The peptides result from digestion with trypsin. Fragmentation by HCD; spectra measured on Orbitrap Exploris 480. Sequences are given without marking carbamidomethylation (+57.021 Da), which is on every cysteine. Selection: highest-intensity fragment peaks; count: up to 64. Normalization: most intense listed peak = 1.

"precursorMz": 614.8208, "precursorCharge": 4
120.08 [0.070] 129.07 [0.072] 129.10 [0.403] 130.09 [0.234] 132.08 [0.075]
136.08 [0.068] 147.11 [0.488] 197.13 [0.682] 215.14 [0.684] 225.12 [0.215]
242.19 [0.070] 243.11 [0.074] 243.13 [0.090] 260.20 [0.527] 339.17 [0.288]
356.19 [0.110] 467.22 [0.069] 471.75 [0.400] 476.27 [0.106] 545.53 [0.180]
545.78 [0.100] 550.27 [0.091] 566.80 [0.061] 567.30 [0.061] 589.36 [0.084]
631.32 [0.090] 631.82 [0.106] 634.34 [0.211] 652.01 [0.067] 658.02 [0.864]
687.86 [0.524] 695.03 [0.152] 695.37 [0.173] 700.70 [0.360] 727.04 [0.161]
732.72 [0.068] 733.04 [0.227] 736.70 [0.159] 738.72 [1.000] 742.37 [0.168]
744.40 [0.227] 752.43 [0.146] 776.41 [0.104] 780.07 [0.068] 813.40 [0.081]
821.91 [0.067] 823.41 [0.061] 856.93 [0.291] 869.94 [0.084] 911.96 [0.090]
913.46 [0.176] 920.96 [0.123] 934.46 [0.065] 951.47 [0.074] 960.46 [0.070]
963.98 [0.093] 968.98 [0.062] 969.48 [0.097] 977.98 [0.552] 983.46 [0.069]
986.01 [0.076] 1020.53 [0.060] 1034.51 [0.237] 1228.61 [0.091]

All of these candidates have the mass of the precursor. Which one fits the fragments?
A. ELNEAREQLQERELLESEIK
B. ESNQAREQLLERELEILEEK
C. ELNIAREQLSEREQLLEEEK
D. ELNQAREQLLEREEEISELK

Option D: ELNQAREQLLEREEEISELK. Compare the matched b and y ions: 12 for A, 3 for B, 5 for C and 18 for D.

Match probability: 99%
Peaks accounted for: {"147.11": "y1", "260.20": "y2", "476.27": "y4", "589.36": "y5", "566.80": "y9^2", "631.32": "y10^2", "687.86": "y11^2", "744.40": "y12^2", "634.34": "y15^3", "658.02": "y16^3", "700.70": "y17^3", "738.72": "y18^3", "776.41": "y19^3", "243.13": "b2", "969.48": "b8", "869.94": "b14^2", "934.46": "b15^2", "1034.51": "b17^2", "129.10": "y1-18", "130.09": "y1-17", "242.19": "y2-18", "225.12": "b2-18", "339.17": "b3-18", "467.22": "b4-18", "823.41": "b7-18", "951.47": "b8-18", "215.14": "a2", "243.11": "int(NQ)", "356.19": "int(LNQ)", "567.30": "y9^2 isotope", "631.82": "y10^2 isotope"}